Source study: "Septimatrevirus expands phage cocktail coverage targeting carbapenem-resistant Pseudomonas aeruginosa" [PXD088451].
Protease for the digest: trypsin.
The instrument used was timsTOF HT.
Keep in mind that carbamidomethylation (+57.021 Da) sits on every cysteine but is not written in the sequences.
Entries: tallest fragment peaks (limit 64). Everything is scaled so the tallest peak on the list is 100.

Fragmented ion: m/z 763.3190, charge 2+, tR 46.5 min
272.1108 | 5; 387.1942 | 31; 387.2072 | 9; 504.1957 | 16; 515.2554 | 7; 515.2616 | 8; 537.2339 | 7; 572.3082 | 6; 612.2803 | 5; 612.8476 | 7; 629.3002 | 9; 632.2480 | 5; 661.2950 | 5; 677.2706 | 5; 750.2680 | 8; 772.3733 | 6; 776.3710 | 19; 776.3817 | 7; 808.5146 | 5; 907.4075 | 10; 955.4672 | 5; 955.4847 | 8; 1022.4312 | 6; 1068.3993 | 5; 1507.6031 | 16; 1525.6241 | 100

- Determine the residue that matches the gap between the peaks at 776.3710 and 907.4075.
  A difference of 131.0365 is observed; it matches methionine (M), residue mass 131.0405.

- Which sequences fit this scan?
    TADDTDMFNGAPDR	99%

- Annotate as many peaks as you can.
  387.1942 = y3; 504.1957 = b5; 515.2554 = y5; 612.2803 = y6-NH3; 629.3002 = y6; 677.2706 = y12^2; 750.2680 = b7; 776.3710 = y7; 907.4075 = y8; 1022.4312 = y9; 1068.3993 = b10; 1525.6241 = parent